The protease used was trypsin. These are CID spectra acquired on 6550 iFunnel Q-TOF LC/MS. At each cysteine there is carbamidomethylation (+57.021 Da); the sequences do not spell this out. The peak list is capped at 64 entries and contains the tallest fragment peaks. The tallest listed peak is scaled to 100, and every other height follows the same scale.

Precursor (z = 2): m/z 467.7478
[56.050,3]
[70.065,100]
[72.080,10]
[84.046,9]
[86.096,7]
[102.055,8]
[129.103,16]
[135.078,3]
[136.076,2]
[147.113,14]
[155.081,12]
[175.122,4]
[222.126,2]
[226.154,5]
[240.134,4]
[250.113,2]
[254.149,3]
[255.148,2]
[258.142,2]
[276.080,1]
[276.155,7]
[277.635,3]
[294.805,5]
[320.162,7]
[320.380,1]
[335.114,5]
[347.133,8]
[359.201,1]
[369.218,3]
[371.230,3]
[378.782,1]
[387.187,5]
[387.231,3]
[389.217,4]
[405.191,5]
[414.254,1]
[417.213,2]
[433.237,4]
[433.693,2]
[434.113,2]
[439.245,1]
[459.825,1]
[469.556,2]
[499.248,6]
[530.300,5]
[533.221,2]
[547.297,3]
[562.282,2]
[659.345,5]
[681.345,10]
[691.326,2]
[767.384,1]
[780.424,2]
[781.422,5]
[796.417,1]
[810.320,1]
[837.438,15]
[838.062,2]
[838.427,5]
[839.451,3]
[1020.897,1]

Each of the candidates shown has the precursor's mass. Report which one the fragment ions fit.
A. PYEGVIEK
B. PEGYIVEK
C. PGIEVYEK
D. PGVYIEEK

D, peptide PGVYIEEK. Looking at matched b and y ions, we get 4 for A, 4 for B, 6 for C and 11 for D.

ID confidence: 99%
Fragment annotation: 147.11 = y1 | 276.16 = y2 | 405.19 = y3 | 681.35 = y5 | 780.42 = y6 | 837.44 = y7 | 155.08 = b2 | 254.15 = b3 | 417.21 = b4 | 530.30 = b5 | 659.35 = b6 | 129.10 = y1-H2O | 258.14 = y2-H2O | 387.19 = y3-H2O | 226.15 = a3 | 389.22 = a4 | 320.16 = int(GVY) | 70.07 = Imm-P | 72.08 = Imm-V | 84.05 = Imm-E-H2O | 86.10 = Imm-L/I | 102.06 = Imm-E | 136.08 = Imm-Y